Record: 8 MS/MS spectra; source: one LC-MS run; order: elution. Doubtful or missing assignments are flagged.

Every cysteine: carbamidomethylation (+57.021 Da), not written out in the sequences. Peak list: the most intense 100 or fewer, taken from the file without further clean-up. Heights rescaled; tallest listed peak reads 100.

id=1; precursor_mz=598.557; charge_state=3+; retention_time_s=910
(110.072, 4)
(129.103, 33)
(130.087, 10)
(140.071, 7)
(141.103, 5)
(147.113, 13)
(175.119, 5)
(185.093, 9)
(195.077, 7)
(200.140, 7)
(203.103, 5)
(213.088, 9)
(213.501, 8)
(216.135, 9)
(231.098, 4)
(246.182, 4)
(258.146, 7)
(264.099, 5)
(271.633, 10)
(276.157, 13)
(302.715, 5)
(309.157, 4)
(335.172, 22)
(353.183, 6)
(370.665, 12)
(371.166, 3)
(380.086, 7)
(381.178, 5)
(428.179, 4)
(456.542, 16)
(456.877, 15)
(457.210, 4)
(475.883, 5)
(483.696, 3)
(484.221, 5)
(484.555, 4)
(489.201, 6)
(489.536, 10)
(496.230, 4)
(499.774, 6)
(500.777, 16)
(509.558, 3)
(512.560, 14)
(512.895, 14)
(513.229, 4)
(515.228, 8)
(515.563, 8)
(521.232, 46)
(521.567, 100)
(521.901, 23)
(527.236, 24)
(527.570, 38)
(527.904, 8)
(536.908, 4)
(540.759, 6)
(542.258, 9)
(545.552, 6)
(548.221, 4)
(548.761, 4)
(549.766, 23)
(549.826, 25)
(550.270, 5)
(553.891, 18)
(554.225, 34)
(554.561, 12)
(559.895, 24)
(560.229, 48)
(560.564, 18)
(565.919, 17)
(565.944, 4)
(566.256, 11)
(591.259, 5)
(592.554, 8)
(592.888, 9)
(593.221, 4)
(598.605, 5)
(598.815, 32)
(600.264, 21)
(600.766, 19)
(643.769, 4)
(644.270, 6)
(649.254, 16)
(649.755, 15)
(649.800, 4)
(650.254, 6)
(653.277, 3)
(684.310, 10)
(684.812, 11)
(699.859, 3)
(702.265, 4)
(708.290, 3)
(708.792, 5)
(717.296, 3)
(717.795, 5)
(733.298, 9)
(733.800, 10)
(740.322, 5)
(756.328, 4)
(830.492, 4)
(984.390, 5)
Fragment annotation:
147.113: y1 +K
276.157: y2 +E
203.103: y3++ +E
542.258: y4 +H
271.633: y4++
649.254: y10++
231.098: b2 +ET
129.103: y1-H2O
130.087: y1-NH3
258.146: y2-H2O
740.322: y6-H3PO4
370.665: y6-H3PO4++
428.179: y7-H3PO4++
984.390: y8-H3PO4
600.264: y10-H3PO4++
649.800: y11-H3PO4++
733.298: y12-H3PO4++
213.088: b2-H2O
380.086: b3-H2O
592.554: precursor-H2O+++
592.888: precursor-NH3+++
110.072: Imm-H
371.166: y6-H3PO4++ isotope
593.221: precursor-NH3+++ isotope
600.766: y10-H3PO4++ isotope
649.755: y10++ isotope
650.254: y10++ 2nd isotope
733.800: y12-H3PO4++ isotope
Top hit: ETS[Phospho]VSKEDT[Phospho]DHEEK, very strong, 98%
Elemental formula: C65H106N18O37P2

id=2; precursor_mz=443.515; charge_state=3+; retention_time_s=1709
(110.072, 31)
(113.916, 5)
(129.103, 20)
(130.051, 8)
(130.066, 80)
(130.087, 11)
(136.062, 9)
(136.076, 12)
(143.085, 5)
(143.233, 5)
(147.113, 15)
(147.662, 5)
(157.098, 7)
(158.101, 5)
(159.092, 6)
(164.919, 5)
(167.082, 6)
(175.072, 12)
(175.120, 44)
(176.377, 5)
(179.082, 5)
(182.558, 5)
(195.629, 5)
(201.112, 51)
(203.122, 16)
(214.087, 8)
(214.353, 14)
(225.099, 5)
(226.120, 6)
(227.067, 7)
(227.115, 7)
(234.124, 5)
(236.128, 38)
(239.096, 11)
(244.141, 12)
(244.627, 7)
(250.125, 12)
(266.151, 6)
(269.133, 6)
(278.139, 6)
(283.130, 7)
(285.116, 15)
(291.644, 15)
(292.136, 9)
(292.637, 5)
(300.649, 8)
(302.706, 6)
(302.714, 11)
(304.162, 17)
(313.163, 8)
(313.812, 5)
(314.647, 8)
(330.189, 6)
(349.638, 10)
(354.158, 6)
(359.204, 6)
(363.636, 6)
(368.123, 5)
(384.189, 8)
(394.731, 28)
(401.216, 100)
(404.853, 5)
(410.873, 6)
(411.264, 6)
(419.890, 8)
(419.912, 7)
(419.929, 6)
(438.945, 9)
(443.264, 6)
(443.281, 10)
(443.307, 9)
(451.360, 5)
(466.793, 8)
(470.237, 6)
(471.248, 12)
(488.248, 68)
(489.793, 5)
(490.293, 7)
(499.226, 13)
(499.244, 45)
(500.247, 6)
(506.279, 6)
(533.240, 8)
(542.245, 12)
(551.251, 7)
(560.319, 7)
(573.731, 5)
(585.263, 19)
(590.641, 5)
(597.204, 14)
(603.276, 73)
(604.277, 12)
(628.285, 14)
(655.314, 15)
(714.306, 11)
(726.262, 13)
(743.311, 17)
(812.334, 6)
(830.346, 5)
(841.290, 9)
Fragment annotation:
175.120: y1 +R
304.162: y2 +E
401.216: y3 +P
201.112: y3++
488.248: y4 +S
244.627: y4++
603.276: y5 +D
244.141: b2 +SR
726.262: b5 +S[Phospho]WE
363.636: b5++
841.290: b6 +D
384.189: y3-NH3
470.237: y4-H2O
585.263: y5-H2O
714.306: y6-H2O
227.115: b2-NH3
313.163: b3-H3PO4
499.244: b4-H3PO4
250.125: b4-H3PO4++
628.285: b5-H3PO4
314.647: b5-H3PO4++
743.311: b6-H3PO4
830.346: b7-H3PO4
159.092: Imm-W
500.247: b4-H3PO4 isotope
604.277: y5 isotope
Top hit: SRS[Phospho]WEDSPER, very strong, 98%
Elemental formula: C51H78N17O23P

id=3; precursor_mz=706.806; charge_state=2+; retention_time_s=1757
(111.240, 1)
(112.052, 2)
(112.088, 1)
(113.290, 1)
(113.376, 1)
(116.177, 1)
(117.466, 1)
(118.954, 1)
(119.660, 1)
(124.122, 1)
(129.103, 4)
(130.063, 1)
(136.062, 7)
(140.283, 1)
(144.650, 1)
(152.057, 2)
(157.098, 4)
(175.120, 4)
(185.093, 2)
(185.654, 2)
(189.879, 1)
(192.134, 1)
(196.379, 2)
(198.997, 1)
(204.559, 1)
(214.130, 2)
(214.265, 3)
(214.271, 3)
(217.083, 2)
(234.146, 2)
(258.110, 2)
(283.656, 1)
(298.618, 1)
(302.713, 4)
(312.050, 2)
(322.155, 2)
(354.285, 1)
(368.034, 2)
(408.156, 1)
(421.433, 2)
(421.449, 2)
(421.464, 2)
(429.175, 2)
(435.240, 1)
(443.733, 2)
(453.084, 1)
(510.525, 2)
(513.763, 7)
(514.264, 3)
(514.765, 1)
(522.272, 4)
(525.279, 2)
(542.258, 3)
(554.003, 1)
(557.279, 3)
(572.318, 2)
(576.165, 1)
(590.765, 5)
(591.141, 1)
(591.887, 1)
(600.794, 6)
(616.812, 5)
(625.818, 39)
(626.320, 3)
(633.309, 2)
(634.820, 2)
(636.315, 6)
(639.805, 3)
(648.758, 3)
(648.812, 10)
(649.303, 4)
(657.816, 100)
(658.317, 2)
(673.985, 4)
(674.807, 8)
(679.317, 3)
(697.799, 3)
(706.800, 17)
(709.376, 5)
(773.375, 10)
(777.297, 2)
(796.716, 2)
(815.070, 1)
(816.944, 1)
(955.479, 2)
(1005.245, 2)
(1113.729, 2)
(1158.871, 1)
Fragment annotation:
175.120: y1 +R
322.155: y2 +M[Oxidation]
435.240: y3 +L
522.272: y4 +S
636.315: y5 +N
773.375: y6 +H
443.733: y7++ +L
777.297: b8
572.318: y5-CH4SO
709.376: y6-CH4SO
955.479: y8-H3PO4
513.763: y9-H3PO4++
557.279: y10-H3PO4++
600.794: y11-H3PO4++
429.175: b6-H3PO4
542.258: b7-H3PO4
679.317: b8-H3PO4
657.816: precursor-H3PO4++
674.807: precursor-CH4SO++
697.799: precursor-H2O++
706.800: precursor++
112.088: Imm-R-NH3
514.264: y9-H3PO4++ isotope
514.765: y9-H3PO4++ 2nd isotope
658.317: precursor-H3PO4++ isotope
Top hit: GGSSAS[Phospho]LHNSLM[Oxidation]R, very strong, 98%
Elemental formula: C52H90N19O23PS

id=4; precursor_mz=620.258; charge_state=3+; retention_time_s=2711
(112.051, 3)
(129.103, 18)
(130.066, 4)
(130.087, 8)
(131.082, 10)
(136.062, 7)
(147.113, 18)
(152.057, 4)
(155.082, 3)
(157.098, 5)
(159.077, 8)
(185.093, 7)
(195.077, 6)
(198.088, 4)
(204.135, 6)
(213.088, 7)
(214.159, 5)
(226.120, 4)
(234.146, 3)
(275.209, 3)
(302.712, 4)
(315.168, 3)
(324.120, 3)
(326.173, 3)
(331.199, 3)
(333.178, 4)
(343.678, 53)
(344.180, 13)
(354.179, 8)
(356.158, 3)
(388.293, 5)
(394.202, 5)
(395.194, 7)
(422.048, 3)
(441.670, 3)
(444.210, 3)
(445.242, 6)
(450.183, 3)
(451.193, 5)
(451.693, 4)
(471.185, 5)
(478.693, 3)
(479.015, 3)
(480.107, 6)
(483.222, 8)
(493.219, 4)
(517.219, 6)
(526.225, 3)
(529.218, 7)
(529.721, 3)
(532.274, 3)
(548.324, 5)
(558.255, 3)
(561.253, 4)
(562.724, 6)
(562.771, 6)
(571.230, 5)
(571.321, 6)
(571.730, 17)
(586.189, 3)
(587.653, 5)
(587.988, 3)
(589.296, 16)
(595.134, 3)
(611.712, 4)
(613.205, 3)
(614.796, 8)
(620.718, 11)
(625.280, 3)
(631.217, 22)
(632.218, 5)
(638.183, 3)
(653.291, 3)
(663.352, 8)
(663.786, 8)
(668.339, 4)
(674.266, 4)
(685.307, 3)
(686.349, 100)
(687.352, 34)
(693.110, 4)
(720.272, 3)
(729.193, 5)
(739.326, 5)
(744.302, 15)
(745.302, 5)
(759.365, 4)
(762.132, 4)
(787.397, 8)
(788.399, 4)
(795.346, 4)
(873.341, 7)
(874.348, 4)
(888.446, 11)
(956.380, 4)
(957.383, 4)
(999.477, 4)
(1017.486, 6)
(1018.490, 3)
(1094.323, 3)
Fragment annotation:
147.113: y1 +K
204.135: y2 +G
333.178: y3 +E
532.274: y5 +AQ
589.296: y6 +G
686.349: y7 +P
343.678: y7++
787.397: y8 +T
394.202: y8++
888.446: y9 +T
1017.486: y10 +E
159.077: b2 +SA
729.193: b6
129.103: y1-H2O
130.087: y1-NH3
315.168: y3-H2O
444.210: y4-NH3
668.339: y7-H2O
999.477: y10-H2O
356.158: b4-H3PO4
471.185: b5-H3PO4
631.217: b6-H3PO4
744.302: b7-H3PO4
873.341: b8-H3PO4
131.082: a2
155.082: int. PG
226.120: int. PGA
354.179: int. PGAQ
483.222: int. PGAQE
344.180: y7++ isotope
632.218: b6-H3PO4 isotope
687.352: y7 isotope
745.302: b7-H3PO4 isotope
788.399: y8 isotope
874.348: b8-H3PO4 isotope
1018.490: y10 isotope
Top hit: SAS[Phospho]QDCIETTPGAQEGK, strong, 90%; S[Phospho]ASQDCIETTPGAQEGK, very weak, 5%
Elemental formula: C70H116N21O34PS

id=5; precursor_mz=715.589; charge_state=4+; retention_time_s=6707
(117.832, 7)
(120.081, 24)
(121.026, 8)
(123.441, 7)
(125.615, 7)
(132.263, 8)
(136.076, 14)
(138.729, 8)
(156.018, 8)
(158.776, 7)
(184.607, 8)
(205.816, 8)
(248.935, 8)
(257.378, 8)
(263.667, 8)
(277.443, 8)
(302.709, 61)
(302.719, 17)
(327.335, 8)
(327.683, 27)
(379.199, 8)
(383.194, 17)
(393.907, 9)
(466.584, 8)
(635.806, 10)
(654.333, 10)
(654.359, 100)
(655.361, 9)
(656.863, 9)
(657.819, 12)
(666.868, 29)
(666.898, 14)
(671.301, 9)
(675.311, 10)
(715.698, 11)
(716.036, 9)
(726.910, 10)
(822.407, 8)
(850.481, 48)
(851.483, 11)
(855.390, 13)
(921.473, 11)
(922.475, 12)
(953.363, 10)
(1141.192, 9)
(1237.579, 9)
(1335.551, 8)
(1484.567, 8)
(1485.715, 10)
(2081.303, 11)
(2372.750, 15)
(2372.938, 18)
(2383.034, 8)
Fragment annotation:
654.359: y6
327.683: y6++
850.481: y8 +PV
953.363: b8
1335.551: b12
671.301: b6-H3PO4
855.390: b8-H3PO4
1237.579: b12-H3PO4
379.199: int. PPPS
383.194: int. PGLD
675.311: int. PTFSNQ
120.081: Imm-F
136.076: Imm-Y
655.361: y6 isotope
851.483: y8 isotope
Top hit: TYET[Phospho]PPPSPGLDPTFSNQPVPPDAVR, very weak, 30%; T[Phospho]YETPPPSPGLDPTFSNQPVPPDAVR, very weak, 20%; TYETPPPS[Phospho]PGLDPTFSNQPVPPDAVR, very weak, 10%

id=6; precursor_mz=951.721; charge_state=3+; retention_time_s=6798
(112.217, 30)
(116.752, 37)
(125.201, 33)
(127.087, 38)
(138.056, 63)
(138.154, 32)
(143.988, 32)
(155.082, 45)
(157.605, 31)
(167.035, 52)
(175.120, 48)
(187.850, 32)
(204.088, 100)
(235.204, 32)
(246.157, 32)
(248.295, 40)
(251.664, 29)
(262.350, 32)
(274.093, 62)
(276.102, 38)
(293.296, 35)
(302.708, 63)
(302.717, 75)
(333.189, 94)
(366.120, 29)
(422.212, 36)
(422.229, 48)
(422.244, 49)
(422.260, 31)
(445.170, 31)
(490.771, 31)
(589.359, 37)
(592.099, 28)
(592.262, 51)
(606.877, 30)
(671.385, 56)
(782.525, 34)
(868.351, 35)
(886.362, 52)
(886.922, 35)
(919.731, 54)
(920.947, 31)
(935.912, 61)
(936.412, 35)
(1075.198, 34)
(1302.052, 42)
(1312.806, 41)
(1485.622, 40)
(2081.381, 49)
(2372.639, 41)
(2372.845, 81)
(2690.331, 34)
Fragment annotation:
175.120: y1 +R
246.157: y2 +A
333.189: y3 +S
671.385: y6 +PQL
592.262: y10++
155.082: b2 +GP
886.362: b9
868.351: b9-H2O
1485.622: b14-H2O
127.087: a2
Top hit: GPPEGSETMPYIDES[Phospho]PTM[Oxidation]S[Phospho]PQLSAR, weak, 60%; GPPEGSETMPY[Phospho]IDESPTM[Oxidation]S[Phospho]PQLSAR, very weak, 10%; GPPEGSETMPYIDES[Phospho]PT[Phospho]M[Oxidation]SPQLSAR, very weak, 5%

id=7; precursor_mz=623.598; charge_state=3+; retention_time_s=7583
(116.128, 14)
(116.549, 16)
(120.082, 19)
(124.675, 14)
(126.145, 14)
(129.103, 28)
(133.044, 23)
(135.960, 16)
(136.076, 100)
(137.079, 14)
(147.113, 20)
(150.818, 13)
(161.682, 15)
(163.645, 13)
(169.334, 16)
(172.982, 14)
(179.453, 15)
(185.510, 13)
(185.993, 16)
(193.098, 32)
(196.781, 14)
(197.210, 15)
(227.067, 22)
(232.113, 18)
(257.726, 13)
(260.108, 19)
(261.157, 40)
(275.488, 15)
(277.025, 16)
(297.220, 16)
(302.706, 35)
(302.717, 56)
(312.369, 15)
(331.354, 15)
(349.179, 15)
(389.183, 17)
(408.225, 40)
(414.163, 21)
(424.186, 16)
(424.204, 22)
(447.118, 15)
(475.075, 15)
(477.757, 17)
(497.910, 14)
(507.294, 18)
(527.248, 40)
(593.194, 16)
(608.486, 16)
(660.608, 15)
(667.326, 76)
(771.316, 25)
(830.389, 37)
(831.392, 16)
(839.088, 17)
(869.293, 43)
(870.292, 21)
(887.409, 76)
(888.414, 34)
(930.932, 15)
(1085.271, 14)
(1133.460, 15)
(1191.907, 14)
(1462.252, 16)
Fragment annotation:
147.113: y1 +K
261.157: y2 +N
408.225: y3 +F
507.294: y4 +V
667.326: y5 +C
830.389: y6 +Y
887.409: y7 +G
869.293: b7
129.103: y1-H2O
414.163: b4-H3PO4
527.248: b5-H3PO4
771.316: b7-H3PO4
232.113: int. CV-CO
260.108: int. CV
120.082: Imm-F
133.044: Imm-C(cam)
136.076: Imm-Y
137.079: Imm-Y isotope
831.392: y6 isotope
870.292: b7 isotope
888.414: y7 isotope
Top hit: T[Phospho]DSQLEDLGYCVFNK, moderate, 65%; TDS[Phospho]QLEDLGYCVFNK, very weak, 35%

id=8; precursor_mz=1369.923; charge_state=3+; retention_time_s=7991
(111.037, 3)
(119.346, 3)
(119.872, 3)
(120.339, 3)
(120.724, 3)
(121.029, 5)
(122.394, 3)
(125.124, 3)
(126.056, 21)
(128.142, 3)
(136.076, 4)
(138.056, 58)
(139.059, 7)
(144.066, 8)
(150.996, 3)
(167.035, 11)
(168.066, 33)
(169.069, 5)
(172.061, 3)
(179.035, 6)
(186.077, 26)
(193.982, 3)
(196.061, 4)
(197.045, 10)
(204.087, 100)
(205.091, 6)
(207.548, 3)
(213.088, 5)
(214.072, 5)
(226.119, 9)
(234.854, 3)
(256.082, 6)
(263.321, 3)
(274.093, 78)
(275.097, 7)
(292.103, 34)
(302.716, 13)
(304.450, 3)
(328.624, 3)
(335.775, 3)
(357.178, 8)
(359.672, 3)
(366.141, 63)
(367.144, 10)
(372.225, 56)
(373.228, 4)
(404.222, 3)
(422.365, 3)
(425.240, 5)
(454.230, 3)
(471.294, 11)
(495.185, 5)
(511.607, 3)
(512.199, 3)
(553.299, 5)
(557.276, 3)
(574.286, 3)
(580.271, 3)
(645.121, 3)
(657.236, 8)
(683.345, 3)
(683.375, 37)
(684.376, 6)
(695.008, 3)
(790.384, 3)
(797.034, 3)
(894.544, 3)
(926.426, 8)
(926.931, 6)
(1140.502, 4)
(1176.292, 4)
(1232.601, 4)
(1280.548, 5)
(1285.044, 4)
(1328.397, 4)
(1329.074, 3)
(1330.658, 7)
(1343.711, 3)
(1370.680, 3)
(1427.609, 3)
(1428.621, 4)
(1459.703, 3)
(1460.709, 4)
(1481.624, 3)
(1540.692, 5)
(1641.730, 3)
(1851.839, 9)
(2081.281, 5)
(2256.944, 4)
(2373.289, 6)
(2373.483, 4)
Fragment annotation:
372.225: y3 +PQK
471.294: y4 +V
683.375: y6 +PD
1280.548: y11
1427.609: y12 +F
1540.692: y13 +L
1851.839: y16 +PVD
926.426: y16++
1140.502: y20++
357.178: b3 +VEQ
454.230: b4 +P
553.299: b5 +V
1330.658: b12
1459.703: b13 +E
2256.944: b20
425.240: int. PVDL
373.228: y3 isotope
684.376: y6 isotope
926.931: y16++ isotope
1428.621: y12 isotope
1460.709: b13 isotope
Top hit: VEQPVPDHSELVEDSS[Phospho]PDSEPVDLFSDDS[Phospho]IPDVPQK, weak, 45%; VEQPVPDHSELVEDSS[Phospho]PDSEPVDLFS[Phospho]DDSIPDVPQK, very weak, 25%; VEQPVPDHSELVEDS[Phospho]SPDSEPVDLFSDDS[Phospho]IPDVPQK, very weak, 10%; VEQPVPDHSELVEDS[Phospho]SPDSEPVDLFS[Phospho]DDSIPDVPQK, very weak, 5%

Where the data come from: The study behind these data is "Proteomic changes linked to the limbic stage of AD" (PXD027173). organism=Homo sapiens. Conditions of this sample: material: brain tissue, perirhinal cortex; clinical group: Alzheimer's disease (Braak stage III-IV); extract: Fe(III)-IMAC phosphopeptide enrichment. Proteins were cut into peptides with trypsin. Mass spectrometer Q Exactive HF, fragmentation HCD.